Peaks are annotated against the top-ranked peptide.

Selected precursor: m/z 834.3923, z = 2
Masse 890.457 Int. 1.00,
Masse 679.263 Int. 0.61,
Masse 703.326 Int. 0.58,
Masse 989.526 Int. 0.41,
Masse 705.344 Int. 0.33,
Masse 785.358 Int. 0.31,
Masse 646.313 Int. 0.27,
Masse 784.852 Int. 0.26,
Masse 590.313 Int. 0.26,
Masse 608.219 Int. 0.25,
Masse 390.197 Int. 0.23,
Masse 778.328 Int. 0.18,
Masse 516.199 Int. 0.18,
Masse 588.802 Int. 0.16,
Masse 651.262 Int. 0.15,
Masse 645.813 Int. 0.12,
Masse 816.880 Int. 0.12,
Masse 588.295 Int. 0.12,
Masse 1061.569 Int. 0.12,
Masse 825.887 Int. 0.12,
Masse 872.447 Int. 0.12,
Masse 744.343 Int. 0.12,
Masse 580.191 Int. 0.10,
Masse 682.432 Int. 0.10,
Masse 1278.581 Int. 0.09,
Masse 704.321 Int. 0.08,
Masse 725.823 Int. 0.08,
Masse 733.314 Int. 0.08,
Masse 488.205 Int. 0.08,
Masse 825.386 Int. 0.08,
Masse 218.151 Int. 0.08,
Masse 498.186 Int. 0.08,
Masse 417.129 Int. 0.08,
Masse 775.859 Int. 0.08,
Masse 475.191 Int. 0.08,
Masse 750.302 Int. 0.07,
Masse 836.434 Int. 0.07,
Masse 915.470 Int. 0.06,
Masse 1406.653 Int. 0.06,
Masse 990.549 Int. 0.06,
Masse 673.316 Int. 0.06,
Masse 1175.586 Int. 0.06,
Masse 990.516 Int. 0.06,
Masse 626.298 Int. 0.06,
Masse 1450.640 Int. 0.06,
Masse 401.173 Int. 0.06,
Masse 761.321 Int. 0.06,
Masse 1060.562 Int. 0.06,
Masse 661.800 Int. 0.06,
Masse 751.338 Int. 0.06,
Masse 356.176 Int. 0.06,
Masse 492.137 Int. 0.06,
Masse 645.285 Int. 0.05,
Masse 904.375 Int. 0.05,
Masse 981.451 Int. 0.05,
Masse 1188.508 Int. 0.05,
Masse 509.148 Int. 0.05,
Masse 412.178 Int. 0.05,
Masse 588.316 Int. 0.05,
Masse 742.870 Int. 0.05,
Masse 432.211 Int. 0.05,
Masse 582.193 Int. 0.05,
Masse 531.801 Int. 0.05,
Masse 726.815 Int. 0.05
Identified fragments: {"y2": 218.151, "y4": 390.197, "y6": 590.313, "y7": 705.344, "y9": 890.457, "y10": 989.526, "y11": 1060.562, "y12": 1175.586, "y12^2+": 588.295, "y13^2+": 645.813, "y14^2+": 703.326, "y15^2+": 784.852, "b5": 608.219, "b6": 679.263, "b7": 778.328, "b12": 1278.581, "b14": 1450.640, "b14^2+": 725.823, "y9-H2O": 872.447, "y15-H2O^2+": 775.859, "b4-H2O": 475.191, "a6": 651.262, "parent-H2O^2+": 825.386, "parent-NH3^2+": 825.887, "int(YDDD)": 509.148, "y12^2+ isotope": 588.802, "y15^2+ isotope": 785.358}
Leading candidate: VYDDDAVGKDSIGS[Formyl]AK
Posterior probability: 0.85
Modifications: formylation on S14
Precursor error: +0.9 ppm
Bond coverage: 11 of 15
Neutral mass: 1666.770 Da

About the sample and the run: Species sampled: Adineta vaga. The sample: material: whole animal soluble protein extract. Enzymatic digestion was performed using trypsin. Measured on timsTOF Pro.